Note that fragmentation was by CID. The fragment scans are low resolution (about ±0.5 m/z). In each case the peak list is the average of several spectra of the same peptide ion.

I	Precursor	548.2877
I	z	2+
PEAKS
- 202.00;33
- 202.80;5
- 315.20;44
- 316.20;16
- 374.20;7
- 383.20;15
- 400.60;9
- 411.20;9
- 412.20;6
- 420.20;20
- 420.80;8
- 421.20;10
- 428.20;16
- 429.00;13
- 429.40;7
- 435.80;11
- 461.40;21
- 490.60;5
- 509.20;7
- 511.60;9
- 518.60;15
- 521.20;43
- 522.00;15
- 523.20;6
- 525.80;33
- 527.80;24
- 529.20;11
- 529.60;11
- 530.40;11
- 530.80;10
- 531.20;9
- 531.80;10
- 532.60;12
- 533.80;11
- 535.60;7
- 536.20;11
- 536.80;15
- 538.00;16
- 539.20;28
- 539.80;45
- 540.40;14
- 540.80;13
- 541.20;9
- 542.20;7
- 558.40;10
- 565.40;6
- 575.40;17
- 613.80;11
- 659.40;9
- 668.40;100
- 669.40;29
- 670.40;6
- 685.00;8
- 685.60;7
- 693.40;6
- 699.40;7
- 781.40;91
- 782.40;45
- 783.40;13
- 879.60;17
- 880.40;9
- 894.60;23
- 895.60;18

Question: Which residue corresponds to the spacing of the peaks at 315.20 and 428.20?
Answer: They sit 113.00 apart, and that matches leucine or isoleucine (L/I) (residue mass 113.08).

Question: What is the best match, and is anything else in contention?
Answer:
  SNILFTGTDK (prob. 99%)

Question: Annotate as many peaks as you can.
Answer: 202.00 (b2); 315.20 (b3); 411.20 (b4-NH3); 420.20 (y4); 428.20 (b4); 521.20 (y5); 539.20 (precursor-H2O^2+); 575.40 (b5); 659.40 (b6-NH3); 668.40 (y6); 669.40 (y6 M+1); 781.40 (y7); 782.40 (y7 M+1); 894.60 (y8)

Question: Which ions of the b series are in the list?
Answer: b2, b3, b4 and b5.

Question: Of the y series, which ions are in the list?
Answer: y4, y5, y6, y7 and y8.

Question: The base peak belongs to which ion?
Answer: m/z 668.40 is identified as y6, representing the last 6 residues (FTGTDK), charge 1+.

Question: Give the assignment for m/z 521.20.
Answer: The signal at m/z 521.20 corresponds to y5, namely the last 5 residues (TGTDK), charge 1+.